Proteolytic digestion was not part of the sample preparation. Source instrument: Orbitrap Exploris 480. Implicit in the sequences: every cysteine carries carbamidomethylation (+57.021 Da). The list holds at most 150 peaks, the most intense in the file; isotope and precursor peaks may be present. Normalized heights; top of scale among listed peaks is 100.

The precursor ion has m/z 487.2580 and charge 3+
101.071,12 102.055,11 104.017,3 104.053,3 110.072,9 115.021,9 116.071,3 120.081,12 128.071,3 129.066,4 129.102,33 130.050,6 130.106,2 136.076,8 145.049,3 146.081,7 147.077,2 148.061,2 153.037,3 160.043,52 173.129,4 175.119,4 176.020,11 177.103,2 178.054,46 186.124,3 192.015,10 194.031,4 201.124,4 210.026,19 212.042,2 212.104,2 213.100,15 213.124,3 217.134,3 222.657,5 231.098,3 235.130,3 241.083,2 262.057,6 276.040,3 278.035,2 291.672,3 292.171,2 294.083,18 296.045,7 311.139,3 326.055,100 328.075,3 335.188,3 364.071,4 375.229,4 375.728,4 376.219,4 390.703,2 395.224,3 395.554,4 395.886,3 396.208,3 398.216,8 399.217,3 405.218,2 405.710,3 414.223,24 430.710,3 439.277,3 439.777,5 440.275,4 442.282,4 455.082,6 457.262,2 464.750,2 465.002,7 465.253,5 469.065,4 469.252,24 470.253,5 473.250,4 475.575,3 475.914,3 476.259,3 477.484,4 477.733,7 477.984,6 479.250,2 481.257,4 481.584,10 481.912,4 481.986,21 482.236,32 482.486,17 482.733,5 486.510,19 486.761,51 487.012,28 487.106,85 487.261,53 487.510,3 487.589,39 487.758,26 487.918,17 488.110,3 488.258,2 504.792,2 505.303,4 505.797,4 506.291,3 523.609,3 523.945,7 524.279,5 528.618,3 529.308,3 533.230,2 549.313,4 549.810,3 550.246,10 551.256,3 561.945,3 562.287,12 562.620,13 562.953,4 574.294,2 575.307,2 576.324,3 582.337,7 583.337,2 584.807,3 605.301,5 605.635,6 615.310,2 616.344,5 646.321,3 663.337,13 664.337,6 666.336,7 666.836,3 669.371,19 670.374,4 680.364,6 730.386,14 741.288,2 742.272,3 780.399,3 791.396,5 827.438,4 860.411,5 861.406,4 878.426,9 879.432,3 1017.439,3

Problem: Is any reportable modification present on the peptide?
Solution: No modifications to list.

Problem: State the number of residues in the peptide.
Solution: A total of 13 residues.

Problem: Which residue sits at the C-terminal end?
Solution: That is glycine (G).

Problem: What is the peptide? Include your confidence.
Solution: KYEELQSLAGKHG
Assignment confidence: high, 99%

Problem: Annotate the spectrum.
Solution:
487.261	parent³⁺
469.252	y5
669.371	y7
213.100	y2
730.386	parent²⁺
663.337	b5
101.071	immonium Q
102.055	immonium E
481.584	parent-NH3³⁺
550.246	b4
110.072	immonium H
878.426	b7
398.216	y4
136.076	immonium Y
582.337	y6
666.336	y12²⁺
664.337	b5+i
791.396	b6
860.411	b7-H2O
470.253	y5+i
481.257	parent-H2O³⁺
670.374	y7+i
235.130	y5²⁺
780.399	y8-NH3
666.836	y12²⁺+i
879.432	b7+i
584.807	y11²⁺
335.188	y7²⁺
291.672	y6²⁺
430.710	b7-H2O²⁺
399.217	y4+i
583.337	y6+i
390.703	y8-NH3²⁺
533.230	b4-NH3

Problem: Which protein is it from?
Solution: Keratin, type II cytoskeletal 8 (KRT8, P05787), residues 285 to 297.